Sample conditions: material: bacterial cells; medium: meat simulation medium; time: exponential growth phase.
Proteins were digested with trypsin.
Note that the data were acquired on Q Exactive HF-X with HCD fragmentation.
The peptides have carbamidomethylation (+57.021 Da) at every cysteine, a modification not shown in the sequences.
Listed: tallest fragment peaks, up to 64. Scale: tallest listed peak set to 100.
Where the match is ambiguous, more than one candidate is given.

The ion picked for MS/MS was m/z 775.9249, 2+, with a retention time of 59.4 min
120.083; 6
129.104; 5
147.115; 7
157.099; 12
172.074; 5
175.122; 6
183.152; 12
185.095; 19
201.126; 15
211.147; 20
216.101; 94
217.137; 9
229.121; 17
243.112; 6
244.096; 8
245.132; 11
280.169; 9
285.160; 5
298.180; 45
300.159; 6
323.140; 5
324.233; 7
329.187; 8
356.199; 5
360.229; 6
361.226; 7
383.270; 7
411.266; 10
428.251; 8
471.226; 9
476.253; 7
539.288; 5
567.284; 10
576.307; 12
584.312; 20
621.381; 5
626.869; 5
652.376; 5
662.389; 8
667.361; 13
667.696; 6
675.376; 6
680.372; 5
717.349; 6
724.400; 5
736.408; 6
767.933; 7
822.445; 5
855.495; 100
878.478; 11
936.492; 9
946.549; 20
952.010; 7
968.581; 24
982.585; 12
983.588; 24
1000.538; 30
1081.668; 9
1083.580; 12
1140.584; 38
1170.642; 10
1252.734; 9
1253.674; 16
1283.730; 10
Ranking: {"SPLLGFNFVTDNVK": 0.99}
Mods: none | Molecular formula: C72H111N17O21 | Error: +13.7 ppm | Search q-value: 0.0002 | Observed mass: 1549.835 Da | Order not fixed by the main ion series: S1-P2, G5-F6, T10-D11, N12-V13
Identified fragments:
147.115 y1
360.229 y3
576.307 y5
675.376 y6
822.445 y7
936.492 y8
1140.584 y10
1253.674 y11
185.095 b2
298.180 b3
411.266 b4
129.104 y1-H2O
280.169 b3-H2O
157.099 a2
383.270 a4
324.233 internal PLL
120.083 F immonium
Likely co-fragmented peptide: DLAGNLLPHFISVR (2+, m/z 776.45): y1 175.122, b2 229.121, b3 300.159, y3 361.226, b5 471.226, b6 584.312, y5 621.381, y7 855.495, y8 968.581, y9 1081.668, y11 1252.734